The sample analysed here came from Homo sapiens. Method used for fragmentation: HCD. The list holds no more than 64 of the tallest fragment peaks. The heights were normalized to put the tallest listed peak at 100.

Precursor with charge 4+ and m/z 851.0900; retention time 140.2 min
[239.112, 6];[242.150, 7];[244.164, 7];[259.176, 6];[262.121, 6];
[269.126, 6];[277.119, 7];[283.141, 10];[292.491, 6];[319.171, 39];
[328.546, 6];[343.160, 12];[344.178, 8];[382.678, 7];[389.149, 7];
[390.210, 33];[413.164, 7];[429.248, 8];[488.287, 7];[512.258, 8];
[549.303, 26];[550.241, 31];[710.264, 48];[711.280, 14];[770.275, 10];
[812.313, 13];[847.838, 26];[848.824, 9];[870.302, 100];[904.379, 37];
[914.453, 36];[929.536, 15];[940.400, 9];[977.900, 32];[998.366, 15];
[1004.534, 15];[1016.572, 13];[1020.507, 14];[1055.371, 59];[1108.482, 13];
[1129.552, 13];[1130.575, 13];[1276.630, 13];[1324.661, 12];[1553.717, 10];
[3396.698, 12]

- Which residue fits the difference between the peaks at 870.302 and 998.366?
  The residue matching the gap of 128.064 is glutamine (Q), residue mass 128.059.

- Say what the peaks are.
  319.171  y(3) +GSR
390.210  y(4) +A
550.241  y(5) +C[+57.0215]
710.264  y(6) +C[+57.0215]
870.302  y(7) +C[+57.0215]
998.366  y(8) +Q
1055.371  y(9) +G
770.275  b(7)
940.400  b(9) +AV
812.313  b(14) 2+
847.838  b(15) 2+ +A
904.379  b(16) 2+ +L
977.900  b(17) 2+ +F
1108.482  b(19) 2+ +FN
262.121  int(FN)

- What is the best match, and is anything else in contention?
  ADADMEHAVEQC[+57.0215]HEALFFNMGQC[+57.0215]C[+57.0215]C[+57.0215]AGSR, probability 99%

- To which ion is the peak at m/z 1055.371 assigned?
  The ion y(9) accounts for m/z 1055.371: the last 9 residues (GQCCCAGSR), charge 1+.

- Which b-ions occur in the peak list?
  b7, b9, b14, b15, b16, b17 and b19.